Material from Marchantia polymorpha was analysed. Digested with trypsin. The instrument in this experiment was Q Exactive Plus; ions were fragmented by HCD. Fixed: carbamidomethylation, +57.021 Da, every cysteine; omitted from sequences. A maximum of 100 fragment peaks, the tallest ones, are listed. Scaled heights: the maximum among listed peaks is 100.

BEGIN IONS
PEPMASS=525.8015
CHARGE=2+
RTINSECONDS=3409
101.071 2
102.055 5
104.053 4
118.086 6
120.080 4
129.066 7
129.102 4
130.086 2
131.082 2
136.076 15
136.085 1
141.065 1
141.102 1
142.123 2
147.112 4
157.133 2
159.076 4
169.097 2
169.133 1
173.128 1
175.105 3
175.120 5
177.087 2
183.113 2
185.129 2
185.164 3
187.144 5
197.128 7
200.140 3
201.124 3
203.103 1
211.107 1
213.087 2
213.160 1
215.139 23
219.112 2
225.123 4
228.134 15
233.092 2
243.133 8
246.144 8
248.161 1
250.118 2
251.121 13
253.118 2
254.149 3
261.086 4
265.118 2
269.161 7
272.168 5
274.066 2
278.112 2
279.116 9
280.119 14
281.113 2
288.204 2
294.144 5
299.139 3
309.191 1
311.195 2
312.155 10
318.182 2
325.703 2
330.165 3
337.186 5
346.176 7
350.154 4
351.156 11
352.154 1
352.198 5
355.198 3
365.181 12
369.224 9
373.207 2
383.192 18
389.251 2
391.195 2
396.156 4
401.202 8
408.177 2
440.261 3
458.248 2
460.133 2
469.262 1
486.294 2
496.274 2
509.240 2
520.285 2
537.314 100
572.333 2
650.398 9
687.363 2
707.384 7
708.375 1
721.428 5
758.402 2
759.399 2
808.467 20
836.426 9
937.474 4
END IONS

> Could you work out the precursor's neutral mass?
Taking the proton mass 1.00728 off the m/z and then multiplying by 2 gives 1049.588 Da.

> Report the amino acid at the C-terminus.
Arginine, i.e. R.

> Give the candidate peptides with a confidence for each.
#1 ELSALPAPPR - 0.99

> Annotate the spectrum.
  175.120 y1 +R
  369.224 y3 +PP
  440.261 y4 +A
  537.314 y5 +P
  269.161 y5²⁺
  650.398 y6 +L
  325.703 y6²⁺
  721.428 y7 +A
  808.467 y8 +S
  243.133 b2 +EL
  330.165 b3 +S
  401.202 b4 +A
  352.198 y3-NH3
  520.285 y5-NH3
  225.123 b2-H2O
  312.155 b3-H2O
  383.192 b4-H2O
  496.274 b5-H2O
  102.055 a1
  215.139 a2
  373.207 a4
  131.082 int SA-CO
  141.065 int SA-H2O
  141.102 int PA-CO
  157.133 int AL-CO
  159.076 int SA
  169.097 int PA
  173.128 int LS-CO
  183.113 int LS-H2O
  185.129 int AL
  201.124 int LS

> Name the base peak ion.
m/z 537.314 = y5; the last 5 residues (PAPPR), charge 1+.

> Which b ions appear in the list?
b2, b3 and b4.

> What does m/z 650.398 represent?
That peak, m/z 650.398, is y6: the last 6 residues (LPAPPR), charge 1+.

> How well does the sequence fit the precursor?
The deviation from the calculated m/z of 525.8007 is +1.4 ppm.